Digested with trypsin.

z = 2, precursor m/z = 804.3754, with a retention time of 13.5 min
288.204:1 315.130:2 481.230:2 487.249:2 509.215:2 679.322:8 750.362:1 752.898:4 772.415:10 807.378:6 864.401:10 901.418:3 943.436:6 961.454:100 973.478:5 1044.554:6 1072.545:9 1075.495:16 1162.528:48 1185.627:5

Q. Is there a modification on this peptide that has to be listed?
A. Yes - carbamidomethylation on C16.

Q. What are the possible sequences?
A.
#1 SSASLSNPGGAGLSSC(+57.02)R (confident, 99%)

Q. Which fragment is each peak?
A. b4-H2O (315.130); y10++ (481.230); y4 (509.215); y6 (679.322); y7 (750.362); y8 (807.378); y9 (864.401); y10-H2O (943.436); y10 (961.454); y11 (1075.495); y12 (1162.528)

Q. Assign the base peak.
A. The ion y10 gives the peak at m/z 961.454; it corresponds to the last 10 residues (PGGAGLSSCR), charge 1+.

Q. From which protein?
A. ELM2 domain-containing protein (TGVEG_275680, A0A125YID5, Toxoplasma gondii), residues 63 to 79 (not unique: other genes encoding it, 1).

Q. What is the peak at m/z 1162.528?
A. The peak at m/z 1162.528 is the ion y12, which here means the last 12 residues (SNPGGAGLSSCR), charge 1+.